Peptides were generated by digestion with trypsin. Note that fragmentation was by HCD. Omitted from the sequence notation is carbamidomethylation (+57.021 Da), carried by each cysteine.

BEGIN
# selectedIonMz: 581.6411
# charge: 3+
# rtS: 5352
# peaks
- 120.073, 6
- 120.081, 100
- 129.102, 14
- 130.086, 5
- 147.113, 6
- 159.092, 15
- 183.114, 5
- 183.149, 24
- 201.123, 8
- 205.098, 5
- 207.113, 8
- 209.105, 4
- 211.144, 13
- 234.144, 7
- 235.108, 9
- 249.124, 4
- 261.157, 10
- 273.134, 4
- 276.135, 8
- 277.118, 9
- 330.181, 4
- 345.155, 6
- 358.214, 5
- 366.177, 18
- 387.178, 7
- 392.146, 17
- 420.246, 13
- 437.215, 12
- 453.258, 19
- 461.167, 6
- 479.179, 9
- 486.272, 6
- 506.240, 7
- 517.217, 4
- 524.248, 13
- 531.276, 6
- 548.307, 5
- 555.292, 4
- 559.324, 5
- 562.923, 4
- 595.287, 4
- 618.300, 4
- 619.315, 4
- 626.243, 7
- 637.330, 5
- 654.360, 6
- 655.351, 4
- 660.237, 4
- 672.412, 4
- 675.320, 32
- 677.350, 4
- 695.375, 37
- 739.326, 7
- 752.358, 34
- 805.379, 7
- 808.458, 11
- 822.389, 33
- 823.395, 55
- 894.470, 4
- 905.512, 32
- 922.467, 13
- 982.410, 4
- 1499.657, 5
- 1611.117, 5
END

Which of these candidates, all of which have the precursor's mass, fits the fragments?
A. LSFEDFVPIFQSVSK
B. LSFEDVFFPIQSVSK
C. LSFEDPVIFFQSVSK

A, sequence LSFEDFVPIFQSVSK. Matched fragment ions of the b and y series: 10 for A, 7 for B and 6 for C.

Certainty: very high, 99%
Identified fragments:
- imm(F), 120.081
- y1-H2O, 129.102
- y1-NH3, 130.086
- y1, 147.113
- b2-H2O, 183.114
- b2, 201.123
- y2, 234.144
- b3-H2O, 330.181
- internal PIF, 358.214
- internal FED, 392.146
- y4, 420.246
- y8++, 453.258
- internal SFED, 479.179
- internal PIFQ, 486.272
- y5-NH3, 531.276
- y5, 548.307
- y6, 695.375
- b6, 739.326
- y7, 808.458
- y8, 905.512
Likely co-fragmented peptide: DLHASLDAVFGGNWNK (3+, m/z 581.95): y2 261.157, b3 366.177, b4 437.215, b5 524.248, y5 618.300, b6 637.330, y6 675.320, b7 752.358, y7 822.389, b8 823.395, b9 922.467